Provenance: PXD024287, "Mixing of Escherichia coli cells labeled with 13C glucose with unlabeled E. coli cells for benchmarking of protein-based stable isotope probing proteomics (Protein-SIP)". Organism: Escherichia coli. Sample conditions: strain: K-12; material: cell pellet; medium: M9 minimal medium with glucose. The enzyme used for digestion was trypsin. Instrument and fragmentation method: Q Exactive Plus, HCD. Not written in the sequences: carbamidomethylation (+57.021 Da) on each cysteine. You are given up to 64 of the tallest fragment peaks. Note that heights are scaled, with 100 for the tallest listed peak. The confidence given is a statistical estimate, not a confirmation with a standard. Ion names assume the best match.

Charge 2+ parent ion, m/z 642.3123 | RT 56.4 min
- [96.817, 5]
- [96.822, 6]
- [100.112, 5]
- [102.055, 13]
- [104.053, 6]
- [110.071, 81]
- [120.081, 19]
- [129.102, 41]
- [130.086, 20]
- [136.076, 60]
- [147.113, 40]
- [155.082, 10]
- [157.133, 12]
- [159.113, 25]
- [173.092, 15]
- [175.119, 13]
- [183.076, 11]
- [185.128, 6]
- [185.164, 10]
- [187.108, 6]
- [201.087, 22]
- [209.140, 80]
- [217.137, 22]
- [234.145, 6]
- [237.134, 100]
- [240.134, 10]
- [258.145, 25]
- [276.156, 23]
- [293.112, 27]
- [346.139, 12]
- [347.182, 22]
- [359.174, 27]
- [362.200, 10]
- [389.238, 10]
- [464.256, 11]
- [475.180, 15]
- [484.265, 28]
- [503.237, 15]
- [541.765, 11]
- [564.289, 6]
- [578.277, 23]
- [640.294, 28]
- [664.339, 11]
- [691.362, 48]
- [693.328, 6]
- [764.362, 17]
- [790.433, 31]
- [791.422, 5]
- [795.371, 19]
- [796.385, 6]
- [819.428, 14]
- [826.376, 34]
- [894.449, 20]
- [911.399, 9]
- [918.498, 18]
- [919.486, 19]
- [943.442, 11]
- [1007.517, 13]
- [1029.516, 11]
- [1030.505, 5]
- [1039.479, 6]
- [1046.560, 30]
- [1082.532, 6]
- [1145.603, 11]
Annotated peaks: 147.11 = y1, 362.20 = y3, 578.28 = y5, 691.36 = y6, 790.43 = y7, 1082.53 = y9, 541.77 = y9++, 201.09 = b2, 129.10 = y1-H2O, 130.09 = y1-NH3, 258.15 = y2-NH3, 183.08 = b2-H2O, 346.14 = b3-H2O, 475.18 = b4-H2O, 102.06 = a1, 173.09 = a2, 136.08 = immonium Y
Matches: {"EAYEVLTDSQK with an M+1 precursor": 0.90, "MLNVWHACPR": 0.05}
More than one peptide fits the precursor and some of the fragments.
Elemental formula: C55H87N13O22
Bonds covered: 6 of 10
Precursor neutral mass: 1282.610 Da (M+1 peak)
Residues the ladder does not order: E1-A2, Y3-E4, T7-D8, S9-Q10
Likely interfering peptide: HVQVAEMVIEK/2 at m/z 641.85, with 237.13 = b2, 276.16 = y2, 389.24 = y3, 664.34 = b6, 819.43 = y7, 894.45 = b8, 918.50 = y8